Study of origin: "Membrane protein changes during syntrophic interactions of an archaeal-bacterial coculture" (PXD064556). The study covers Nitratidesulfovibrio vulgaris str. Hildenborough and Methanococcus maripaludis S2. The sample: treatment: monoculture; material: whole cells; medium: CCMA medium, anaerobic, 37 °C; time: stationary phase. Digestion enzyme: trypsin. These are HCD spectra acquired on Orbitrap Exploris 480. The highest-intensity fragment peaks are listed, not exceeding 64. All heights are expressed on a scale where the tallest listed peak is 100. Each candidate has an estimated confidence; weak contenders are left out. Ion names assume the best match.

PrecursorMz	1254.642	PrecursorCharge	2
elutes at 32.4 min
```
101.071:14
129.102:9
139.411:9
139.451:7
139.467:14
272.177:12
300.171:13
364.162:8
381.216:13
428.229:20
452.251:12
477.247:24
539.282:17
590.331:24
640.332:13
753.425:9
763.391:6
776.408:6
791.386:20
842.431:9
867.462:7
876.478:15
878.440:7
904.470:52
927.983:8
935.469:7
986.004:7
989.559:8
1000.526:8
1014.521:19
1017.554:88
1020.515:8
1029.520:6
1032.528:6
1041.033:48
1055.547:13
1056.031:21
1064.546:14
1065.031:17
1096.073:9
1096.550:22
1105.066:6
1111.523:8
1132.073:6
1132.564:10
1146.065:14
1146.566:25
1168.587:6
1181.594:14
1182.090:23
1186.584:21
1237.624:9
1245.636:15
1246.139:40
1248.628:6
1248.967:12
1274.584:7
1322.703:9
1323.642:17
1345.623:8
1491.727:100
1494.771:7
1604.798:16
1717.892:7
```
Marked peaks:
381.216 → y3
452.251 → y4
539.282 → y5
640.332 → y6
753.425 → y7
867.462 → y8
1014.521 → y9
1186.584 → y11
1323.642 → y12
1491.727 → y14
1604.798 → y15
1717.892 → y16
927.983 → y17^2
1041.033 → y19^2
1105.066 → y20^2
300.171 → b2
428.229 → b3
791.386 → b6
904.470 → b7
1017.554 → b8
1322.703 → b11
1494.771 → b13
878.440 → b15^2
1064.546 → b19^2
1146.065 → b20^2
1181.594 → b21^2
129.102 → y1-H2O
1111.523 → y10-H2O
1032.528 → y19-NH3^2
1096.550 → y20-NH3^2
1000.526 → b8-NH3
1020.515 → b18-NH3^2
1055.547 → b19-H2O^2
1056.031 → b19-NH3^2
272.177 → a2
763.391 → a6
876.478 → a7
989.559 → a8
1245.636 → parent-H2O^2
1246.139 → parent-NH3^2
364.162 → int PEH
477.247 → int PEHL
590.331 → int PEHLI
101.071 → imm. Q
1146.566 → b20^2+i
1182.090 → b21^2+i
Ranked matches:
1. WLQPEHLIPAHGDFNLTSAYAK: 99%
Modified residues: none; Cleavages seen: 17 of 21; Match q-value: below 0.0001; From protein: Ribonuclease J (rnj, Q6M173); Measured neutral mass: 2507.269 Da; Residues whose order the peaks leave open: W1-L2, P4-E5, P9-A10, G12-D13